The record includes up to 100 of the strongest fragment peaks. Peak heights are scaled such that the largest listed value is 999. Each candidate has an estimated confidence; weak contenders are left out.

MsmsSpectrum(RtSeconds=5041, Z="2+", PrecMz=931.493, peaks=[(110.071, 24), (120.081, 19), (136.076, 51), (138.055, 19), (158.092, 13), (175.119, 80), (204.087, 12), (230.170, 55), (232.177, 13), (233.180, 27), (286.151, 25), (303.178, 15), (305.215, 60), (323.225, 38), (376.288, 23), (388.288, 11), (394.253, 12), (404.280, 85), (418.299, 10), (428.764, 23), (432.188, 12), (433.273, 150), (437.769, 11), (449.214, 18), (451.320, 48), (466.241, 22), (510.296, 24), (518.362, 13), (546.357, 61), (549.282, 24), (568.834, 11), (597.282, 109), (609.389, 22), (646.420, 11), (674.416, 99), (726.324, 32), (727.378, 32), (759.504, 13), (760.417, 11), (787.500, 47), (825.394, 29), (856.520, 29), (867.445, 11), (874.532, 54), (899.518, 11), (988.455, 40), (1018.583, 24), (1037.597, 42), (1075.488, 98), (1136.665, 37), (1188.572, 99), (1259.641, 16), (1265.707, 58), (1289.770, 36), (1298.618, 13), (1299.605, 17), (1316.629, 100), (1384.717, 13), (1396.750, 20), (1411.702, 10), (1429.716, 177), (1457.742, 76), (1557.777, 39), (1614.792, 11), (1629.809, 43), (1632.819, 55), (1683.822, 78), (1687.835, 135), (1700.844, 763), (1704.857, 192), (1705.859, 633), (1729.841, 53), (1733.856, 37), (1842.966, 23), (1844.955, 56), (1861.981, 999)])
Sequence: (+304.21)-QLQLSYVEMYQR
How sure: 99%
Modified residues: a TMTpro tag on the N-terminus
Formula: C77[13C]7H133N19[15N]2O24S
Explained intensity: 48%
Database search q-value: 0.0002
Precursor neutral mass: 1860.971 Da
Matched peaks: {"imm. Y": 136.076, "y1-NH3": 158.092, "y1": 175.119, "y2-NH3": 286.151, "y2": 303.178, "tag ion": 305.215, "b1": 433.273, "y3-NH3": 449.214, "y3": 466.241, "a2": 518.362, "b2": 546.357, "y4": 597.282, "a3": 646.420, "b3": 674.416, "y5": 726.324, "a4": 759.504, "b4": 787.500, "y6": 825.394, "b5-H2O": 856.520, "b5": 874.532, "y7": 988.455, "b6": 1037.597, "y8": 1075.488, "b7": 1136.665, "y9": 1188.572, "b8": 1265.707, "y10-H2O": 1298.618, "y10-NH3": 1299.605, "y10": 1316.629, "b9": 1396.750, "y11-H2O": 1411.702, "y11": 1429.716, "p": 1861.981}

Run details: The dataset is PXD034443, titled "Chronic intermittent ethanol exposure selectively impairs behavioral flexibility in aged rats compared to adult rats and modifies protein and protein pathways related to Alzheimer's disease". In terms of species, the sample is from Rattus norvegicus. Recorded for this sample: material: hippocampus; time: young adult (8 weeks old at start); tmt mix: ethanol gavage and water gavage rats; fraction: 6. The digestion used trypsin. MS/MS acquired on Q Exactive HF.